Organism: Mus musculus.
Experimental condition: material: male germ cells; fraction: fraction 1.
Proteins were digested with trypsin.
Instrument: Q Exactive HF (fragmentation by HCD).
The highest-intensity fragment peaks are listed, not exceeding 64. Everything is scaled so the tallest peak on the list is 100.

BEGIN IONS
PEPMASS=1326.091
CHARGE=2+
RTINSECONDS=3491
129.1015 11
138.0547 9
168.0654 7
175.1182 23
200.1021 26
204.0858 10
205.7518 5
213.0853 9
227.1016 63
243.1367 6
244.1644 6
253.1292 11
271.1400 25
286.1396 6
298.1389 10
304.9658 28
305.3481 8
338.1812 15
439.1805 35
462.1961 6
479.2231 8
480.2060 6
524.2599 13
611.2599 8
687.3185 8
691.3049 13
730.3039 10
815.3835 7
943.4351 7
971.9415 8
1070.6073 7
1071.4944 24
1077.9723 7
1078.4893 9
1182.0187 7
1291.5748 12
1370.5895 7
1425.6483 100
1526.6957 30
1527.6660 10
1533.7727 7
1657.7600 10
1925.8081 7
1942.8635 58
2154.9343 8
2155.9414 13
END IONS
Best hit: QAAPEPDPSTMTPQEQQQYWYR - near certain
Mods: none
Explained intensity: 76%
Bond coverage: 14 of 21
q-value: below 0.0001
From protein: YLP motif-containing protein 1 (Ylpm1, Q9R0I7)
Protein's organism: Mus musculus
Neutral mass: 2650.167 Da
Order not shown by the fragments: Q1-A2, P4-E5, P6-D7, P8-T10, P13-E15
Peak identities:
mz,ion
175.1182,y1
338.1812,y2
524.2599,y3
687.3185,y4
815.3835,y5
943.4351,y6
1071.4944,y7
1425.6483,y10
1526.6957,y11
1657.7600,y12
1942.8635,y15
971.9415,y15^2
2154.9343,y17
1077.9723,y17^2
200.1021,b2
271.1400,b3
1182.0187,y19-H2O^2
253.1292,b3-H2O
479.2231,b5-H2O
480.2060,b5-NH3
691.3049,b7-H2O
213.0853,int. PD
227.1016,int. PE
286.1396,int. PST
298.1389,int. APE
439.1805,int. PEPD
2155.9414,y17 13C